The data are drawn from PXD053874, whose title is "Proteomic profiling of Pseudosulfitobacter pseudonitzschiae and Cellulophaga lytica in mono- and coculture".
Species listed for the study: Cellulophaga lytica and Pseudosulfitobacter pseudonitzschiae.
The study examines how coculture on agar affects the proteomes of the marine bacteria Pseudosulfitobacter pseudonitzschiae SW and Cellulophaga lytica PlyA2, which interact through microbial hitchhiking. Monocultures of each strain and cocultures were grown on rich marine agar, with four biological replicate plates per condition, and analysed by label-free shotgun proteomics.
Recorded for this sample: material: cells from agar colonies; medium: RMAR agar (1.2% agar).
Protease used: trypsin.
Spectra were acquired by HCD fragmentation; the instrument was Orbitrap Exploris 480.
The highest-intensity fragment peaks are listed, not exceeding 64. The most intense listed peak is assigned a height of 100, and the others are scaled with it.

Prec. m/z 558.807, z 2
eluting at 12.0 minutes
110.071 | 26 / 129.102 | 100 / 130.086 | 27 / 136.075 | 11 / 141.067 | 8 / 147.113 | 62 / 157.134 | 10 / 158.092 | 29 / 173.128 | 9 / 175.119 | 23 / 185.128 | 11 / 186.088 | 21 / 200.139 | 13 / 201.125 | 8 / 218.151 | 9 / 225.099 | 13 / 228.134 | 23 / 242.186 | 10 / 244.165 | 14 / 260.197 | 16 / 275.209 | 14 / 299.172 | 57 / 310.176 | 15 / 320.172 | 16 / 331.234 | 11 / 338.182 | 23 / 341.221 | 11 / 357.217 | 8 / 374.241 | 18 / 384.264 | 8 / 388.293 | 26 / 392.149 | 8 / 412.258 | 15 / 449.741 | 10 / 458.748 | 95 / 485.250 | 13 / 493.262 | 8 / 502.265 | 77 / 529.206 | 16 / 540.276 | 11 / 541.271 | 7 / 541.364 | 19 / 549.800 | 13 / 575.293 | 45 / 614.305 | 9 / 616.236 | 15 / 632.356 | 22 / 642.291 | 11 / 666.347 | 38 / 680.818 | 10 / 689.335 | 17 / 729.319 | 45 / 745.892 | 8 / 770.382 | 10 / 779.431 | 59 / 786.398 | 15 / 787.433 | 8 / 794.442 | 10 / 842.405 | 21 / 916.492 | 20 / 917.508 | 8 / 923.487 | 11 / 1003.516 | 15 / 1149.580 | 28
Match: ISHFEDLKK
Conf.: near certain, 99%
Competing matches: nothing close
Modifications: none
Explained intensity: 55%
Protein: Acetyl-coenzyme A carboxylase carboxyl transferase subunit alpha (accA, F0RH11)
Protein's organism: Cellulophaga lytica
Neutral mass: 1115.599 Da
Termini: one end was not made by the enzyme
Order not shown by the fragments: E5-D6
Identified fragments:
129.10: y1-H2O
458.75: y7++
502.27: y8++
147.11: y1
779.43: y6
729.32: b6
130.09: y1-NH3
388.29: y3
110.07: imm. H
338.18: b3
632.36: y5
842.41: b7
916.49: y7
320.17: b3-H2O
529.21: internal HFED
1003.52: y8
275.21: y2
225.10: internal SH
549.80: precursor-H2O++
485.25: b4
449.74: y7-H2O++
242.19: internal LK
173.13: a2
357.22: internal DLK
493.26: y8-H2O++
201.13: b2